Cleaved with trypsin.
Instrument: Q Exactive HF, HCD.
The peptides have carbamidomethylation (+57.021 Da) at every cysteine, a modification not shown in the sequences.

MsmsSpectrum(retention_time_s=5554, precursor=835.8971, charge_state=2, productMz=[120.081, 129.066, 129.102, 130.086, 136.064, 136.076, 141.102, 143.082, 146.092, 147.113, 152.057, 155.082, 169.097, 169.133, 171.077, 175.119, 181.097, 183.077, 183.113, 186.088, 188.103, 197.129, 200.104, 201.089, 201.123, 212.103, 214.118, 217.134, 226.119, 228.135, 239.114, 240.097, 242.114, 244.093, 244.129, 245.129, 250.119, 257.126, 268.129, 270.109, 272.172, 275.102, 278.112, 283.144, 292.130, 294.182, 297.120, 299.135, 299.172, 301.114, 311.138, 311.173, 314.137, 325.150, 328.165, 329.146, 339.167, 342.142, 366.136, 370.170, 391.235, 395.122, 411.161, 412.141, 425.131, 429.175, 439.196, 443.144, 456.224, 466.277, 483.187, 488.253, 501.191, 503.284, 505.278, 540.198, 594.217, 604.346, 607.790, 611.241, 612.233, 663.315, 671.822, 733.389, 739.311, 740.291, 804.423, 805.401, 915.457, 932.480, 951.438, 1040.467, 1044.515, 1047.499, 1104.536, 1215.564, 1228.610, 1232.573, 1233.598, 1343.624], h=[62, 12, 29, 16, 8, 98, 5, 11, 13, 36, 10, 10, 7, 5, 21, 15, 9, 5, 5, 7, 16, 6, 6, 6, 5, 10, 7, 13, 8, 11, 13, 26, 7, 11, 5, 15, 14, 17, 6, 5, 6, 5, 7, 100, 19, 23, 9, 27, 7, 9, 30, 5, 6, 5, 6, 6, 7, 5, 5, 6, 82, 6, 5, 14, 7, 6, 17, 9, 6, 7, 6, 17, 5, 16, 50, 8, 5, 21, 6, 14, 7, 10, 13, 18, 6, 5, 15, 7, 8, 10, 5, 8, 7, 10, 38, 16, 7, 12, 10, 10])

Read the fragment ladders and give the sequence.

Converting the precursor at m/z 835.8971 (2+) to neutral mass gives 1669.780 Da.

y ions in order from the C-terminus, measured from water plus a proton (19.018):
y1 147.113: +128.095 = K
y2 294.182: +147.069 = F
y3 391.235: +97.053 = P
y4 505.278: +114.043 = N
y5 604.346: +99.068 = V
y6 733.389: +129.043 = E
y7 804.423: +71.034 = A
y8 932.480: +128.057 = Q
y9 1047.499: +115.019 = D
y10 1104.536: +57.037 = G
Taking the last y ion from MH+ leaves 566.25 = a stretch that the mass alone does not identify

The b series is read from the N-terminus and starts from a proton (1.007):
b2 311.138: +310.131 = maybe F + Y; order not shown
b3 439.196: +128.058 = Q
b(n) 739.311: +300.115 = maybe H + Y, or N + W; order not shown

Between the cleavages of b 439.196 and y 1104.536, by the precursor mass: 128.06 = Q

Together the steps give {310.131}QQGDQAEVNPFK, with each open stretch written as its mass.

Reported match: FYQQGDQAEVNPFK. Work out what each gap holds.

The gap of 310.131 is FY, calculated 310.132.
Whole peptide: calculated 1669.774 Da, measured 1669.780.

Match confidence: firm
Assigned peaks:
a2+: 283.14
imm(Y): 136.08
y3+: 391.24
imm(F): 120.08
y4+: 505.28
y10+: 1104.54
y1+: 147.11
b2+: 311.14
y1-H2O+: 129.10
y2+: 294.18
y5+: 604.35
internal-YQ: 292.13
y6+: 733.39
b3+: 439.20
y4-NH3+: 488.25
internal-QQ: 257.13
y11-NH3+: 1215.56
y1-NH3+: 130.09
y7+: 804.42
internal-PF: 245.13
y12-H2O++: 671.82
internal-PF-CO: 217.13
y11+: 1232.57
internal-DQ: 244.09
y12-NH3+: 1343.62
internal-NP: 212.10
y8+: 932.48
y9+: 1047.50
internal-QGD: 301.11
y8-NH3+: 915.46
internal-VN: 214.12
internal-QG: 186.09
internal-QQGD: 429.18
b6+: 739.31
internal-QA: 200.10
internal-AE: 201.09
y11-H2O++: 607.79
internal-QAE: 329.15
internal-VNP: 311.17
internal-AE-H2O: 183.08